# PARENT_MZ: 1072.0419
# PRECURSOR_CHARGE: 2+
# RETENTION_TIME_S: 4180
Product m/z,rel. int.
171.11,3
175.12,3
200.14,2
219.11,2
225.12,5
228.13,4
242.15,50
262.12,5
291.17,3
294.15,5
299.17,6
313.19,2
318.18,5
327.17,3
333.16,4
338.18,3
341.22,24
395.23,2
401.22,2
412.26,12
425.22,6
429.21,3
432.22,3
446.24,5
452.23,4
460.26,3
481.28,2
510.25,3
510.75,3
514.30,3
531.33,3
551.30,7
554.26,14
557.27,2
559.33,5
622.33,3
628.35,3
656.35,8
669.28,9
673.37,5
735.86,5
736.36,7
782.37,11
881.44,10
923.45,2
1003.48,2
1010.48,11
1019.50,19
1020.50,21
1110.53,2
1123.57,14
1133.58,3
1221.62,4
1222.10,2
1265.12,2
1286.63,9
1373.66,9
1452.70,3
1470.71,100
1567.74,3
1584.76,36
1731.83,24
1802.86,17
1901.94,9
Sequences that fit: {"LQVAFNPSYLEVIDESYR": "99%"}
PTMs: none
Elemental formula: C98H147N23O31
Calculated mass: 2142.0633 Da
Precursor mass error: +2.8 ppm
Backbone bonds with an ion: 16 of 17
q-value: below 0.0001
Protein: DNA-binding transcriptional regulator BolA (bolA, A0A6L9JMN3)
Residues: 10-27
Protein's organism: Photorhabdus laumondii
Identified fragments:
m/z 1470.71: y12
m/z 242.15: b2
m/z 1584.76: y13
m/z 1731.83: y14
m/z 341.22: b3
m/z 1802.86: y15
m/z 1123.57: y9
m/z 554.26: y4
m/z 412.26: b4
m/z 1010.48: y8
m/z 782.37: y6
m/z 881.44: y7
m/z 1901.94: y16
m/z 1373.66: y11
m/z 669.28: y5
m/z 1286.63: y10
m/z 656.35: b6-NH3
m/z 736.36: y12++ M+1
m/z 299.17: internal QVA
m/z 425.22: y3
m/z 262.12: internal FN
m/z 225.12: b2-NH3
m/z 735.86: y12++
m/z 559.33: b5
m/z 446.24: internal QVAF
m/z 673.37: b6
m/z 318.18: internal VAF
m/z 333.16: internal AFN
m/z 228.13: internal QV
m/z 1452.70: y12-H2O
m/z 432.22: internal VAFN
m/z 531.33: a5
m/z 171.11: internal VA
m/z 175.12: y1
m/z 1567.74: y13-NH3
m/z 338.18: y2
m/z 219.11: internal AF
m/z 200.14: internal QV-CO
m/z 395.23: b4-NH3

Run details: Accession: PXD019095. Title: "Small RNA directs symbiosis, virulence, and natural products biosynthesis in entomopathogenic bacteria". Source species: Photorhabdus laumondii. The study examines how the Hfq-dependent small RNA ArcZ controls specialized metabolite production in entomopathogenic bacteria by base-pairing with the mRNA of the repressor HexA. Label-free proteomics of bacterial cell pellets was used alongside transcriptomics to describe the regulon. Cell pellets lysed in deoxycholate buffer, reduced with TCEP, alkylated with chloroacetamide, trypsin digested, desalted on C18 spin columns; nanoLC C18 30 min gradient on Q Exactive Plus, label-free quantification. enzyme=trypsin.